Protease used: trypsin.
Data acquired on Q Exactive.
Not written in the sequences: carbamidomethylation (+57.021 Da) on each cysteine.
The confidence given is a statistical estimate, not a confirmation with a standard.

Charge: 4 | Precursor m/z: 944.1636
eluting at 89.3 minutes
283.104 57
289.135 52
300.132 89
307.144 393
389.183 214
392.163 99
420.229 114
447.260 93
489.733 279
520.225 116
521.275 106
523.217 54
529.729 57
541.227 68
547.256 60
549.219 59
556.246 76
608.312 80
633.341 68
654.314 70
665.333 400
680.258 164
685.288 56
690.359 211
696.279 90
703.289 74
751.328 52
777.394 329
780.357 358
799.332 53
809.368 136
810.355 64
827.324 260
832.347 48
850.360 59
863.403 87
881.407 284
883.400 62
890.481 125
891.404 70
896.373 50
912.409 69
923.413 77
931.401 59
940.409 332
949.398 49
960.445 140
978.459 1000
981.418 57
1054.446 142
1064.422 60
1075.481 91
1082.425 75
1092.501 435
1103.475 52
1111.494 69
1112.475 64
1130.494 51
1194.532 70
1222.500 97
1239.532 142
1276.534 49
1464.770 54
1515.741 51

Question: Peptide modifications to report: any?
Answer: No, none.

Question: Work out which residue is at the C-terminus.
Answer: Lysine (K).

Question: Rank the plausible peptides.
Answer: MPYQCFINGQFTDADDGKTYDTINPTDGSTICK
Confidence in the match: 99%

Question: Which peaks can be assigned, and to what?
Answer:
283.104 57 [unassigned]
289.135 52 [y2-H2O]
300.132 89 [int(NGQ)]
307.144 393 [y2]
389.183 214 [int(PYQ)]
392.163 99 [b3]
420.229 114 [y3]
447.260 93 [unassigned]
489.733 279 [y9(2+)]
520.225 116 [b4]
521.275 106 [y4]
523.217 54 [unassigned]
529.729 57 [unassigned]
541.227 68 [unassigned]
547.256 60 [unassigned]
549.219 59 [unassigned]
556.246 76 [unassigned]
608.312 80 [y5]
633.341 68 [unassigned]
654.314 70 [unassigned]
665.333 400 [y6]
680.258 164 [b5]
685.288 56 [unassigned]
690.359 211 [unassigned]
696.279 90 [int(PYQCF)]
703.289 74 [unassigned]
751.328 52 [unassigned]
777.394 329 [unassigned]
780.357 358 [y7]
799.332 53 [a6]
809.368 136 [int(PYQCFI)]
810.355 64 [unassigned]
827.324 260 [b6]
832.347 48 [unassigned]
850.360 59 [unassigned]
863.403 87 [y8-H2O]
881.407 284 [y8]
883.400 62 [unassigned]
890.481 125 [unassigned]
891.404 70 [unassigned]
896.373 50 [unassigned]
912.409 69 [a7]
923.413 77 [unassigned]
931.401 59 [unassigned]
940.409 332 [b7]
949.398 49 [unassigned]
960.445 140 [y9-H2O]
978.459 1000 [y9]
981.418 57 [unassigned]
1054.446 142 [b8]
1064.422 60 [unassigned]
1075.481 91 [y10-NH3]
1082.425 75 [unassigned]
1092.501 435 [y10]
1103.475 52 [unassigned]
1111.494 69 [unassigned]
1112.475 64 [unassigned]
1130.494 51 [unassigned]
1194.532 70 [y22(2+)]
1222.500 97 [b10-NH3]
1239.532 142 [b10]
1276.534 49 [b22-NH3(2+)]
1464.770 54 [unassigned]
1515.741 51 [unassigned]

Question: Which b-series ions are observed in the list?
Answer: b3, b4, b5, b6, b7, b8 and b10.

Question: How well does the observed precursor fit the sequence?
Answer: theoretical_mz=944.1656; error=-2.1 ppm.